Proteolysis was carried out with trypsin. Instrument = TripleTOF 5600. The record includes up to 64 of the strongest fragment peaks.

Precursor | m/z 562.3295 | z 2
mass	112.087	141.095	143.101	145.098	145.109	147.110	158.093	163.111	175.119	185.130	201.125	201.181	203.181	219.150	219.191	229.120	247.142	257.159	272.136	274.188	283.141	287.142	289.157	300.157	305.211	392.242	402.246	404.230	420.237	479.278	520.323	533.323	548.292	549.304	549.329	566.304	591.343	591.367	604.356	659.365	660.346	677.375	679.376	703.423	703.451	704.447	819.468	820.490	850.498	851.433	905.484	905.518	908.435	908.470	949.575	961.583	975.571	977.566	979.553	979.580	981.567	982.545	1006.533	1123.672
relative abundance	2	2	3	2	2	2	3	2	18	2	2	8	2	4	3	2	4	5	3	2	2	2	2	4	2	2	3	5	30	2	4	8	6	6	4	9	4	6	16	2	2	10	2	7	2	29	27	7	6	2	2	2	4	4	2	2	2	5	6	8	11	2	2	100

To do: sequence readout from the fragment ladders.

In neutral form, the 2+ precursor at m/z 562.3295 has a mass of 1122.644 Da.

y series (read from the C-terminus; start 19.018, water plus a proton):
y1 175.119: +156.101 = R
y2 274.188: +99.069 = V
y4 520.323: +246.135 = a gap (could be F + V, in either order)
y5 591.367: +71.044 = A
y6 704.447: +113.080 = L/I
Delta mass, final y ion to intact peptide (MH+): 419.20 = D with the terminal +304.21

b series from the N-terminal end, starting value H+ (1.007):
b1 420.237: +419.230 = D with the terminal +304.21
b2 533.323: +113.086 = L/I
b3 604.356: +71.033 = A
b4 703.423: +99.067 = V
b5 850.498: +147.075 = F
b6 949.575: +99.077 = V
Delta (MH+ - H2O - last b): 156.07 = R

[iTRAQ8plex]-DIAVFVR is the matched peptide, and its calculated mass is 1122.670 Da. The steps do not tell L from I, so the letters chosen there are not shown by the ladders.

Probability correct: 0.99
Peak assignments:
Imm-R-NH3: 112.087
y1-NH3+: 158.093
y1+: 175.119
y2-NH3+: 257.159
y2+: 274.188
cleaved tag: 305.211
a1+: 392.242
y3-NH3+: 404.230
b1+: 420.237
y4+: 520.323
b2+: 533.323
y5+: 591.367
b3+: 604.356
b4+: 703.423
y6+: 704.447
b5+: 850.498
b6+: 949.575
prec+: 1123.672